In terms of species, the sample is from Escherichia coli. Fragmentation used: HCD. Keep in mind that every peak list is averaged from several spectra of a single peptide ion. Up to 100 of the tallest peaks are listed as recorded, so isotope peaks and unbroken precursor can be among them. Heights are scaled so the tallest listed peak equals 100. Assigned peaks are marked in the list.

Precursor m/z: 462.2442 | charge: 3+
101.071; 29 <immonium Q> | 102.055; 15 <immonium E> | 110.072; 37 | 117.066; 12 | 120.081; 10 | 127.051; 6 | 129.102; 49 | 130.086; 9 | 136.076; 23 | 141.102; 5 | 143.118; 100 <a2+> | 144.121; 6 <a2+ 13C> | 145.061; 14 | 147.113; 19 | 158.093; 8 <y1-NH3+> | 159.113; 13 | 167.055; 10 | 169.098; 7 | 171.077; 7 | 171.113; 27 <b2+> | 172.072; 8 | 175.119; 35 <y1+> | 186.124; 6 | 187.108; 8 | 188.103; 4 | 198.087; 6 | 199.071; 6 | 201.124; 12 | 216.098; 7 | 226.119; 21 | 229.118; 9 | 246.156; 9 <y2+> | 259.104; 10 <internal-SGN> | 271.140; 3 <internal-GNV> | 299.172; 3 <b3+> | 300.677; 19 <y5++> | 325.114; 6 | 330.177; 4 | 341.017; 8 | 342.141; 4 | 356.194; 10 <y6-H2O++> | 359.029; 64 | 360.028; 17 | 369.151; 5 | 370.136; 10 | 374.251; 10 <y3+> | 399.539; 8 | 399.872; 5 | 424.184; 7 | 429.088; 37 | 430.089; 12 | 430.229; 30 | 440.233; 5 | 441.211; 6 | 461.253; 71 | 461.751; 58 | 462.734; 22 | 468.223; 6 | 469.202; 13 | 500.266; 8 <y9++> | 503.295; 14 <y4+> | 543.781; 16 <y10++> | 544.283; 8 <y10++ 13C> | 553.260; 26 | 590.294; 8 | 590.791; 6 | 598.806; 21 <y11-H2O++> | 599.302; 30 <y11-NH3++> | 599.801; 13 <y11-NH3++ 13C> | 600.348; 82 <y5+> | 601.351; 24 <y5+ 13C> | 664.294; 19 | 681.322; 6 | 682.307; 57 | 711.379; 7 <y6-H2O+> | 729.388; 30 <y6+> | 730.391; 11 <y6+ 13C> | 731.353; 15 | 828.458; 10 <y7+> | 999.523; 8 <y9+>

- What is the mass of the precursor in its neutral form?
  Mass (neutral) 1383.711 Da, computed as (m/z − 1.00728) × 3.

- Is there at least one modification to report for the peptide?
  No.

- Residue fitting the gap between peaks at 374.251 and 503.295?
  The separation is 129.044, consistent with glutamate (E) at residue mass 129.043.

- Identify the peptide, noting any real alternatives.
  AVQSGNVEPEKAR (firm)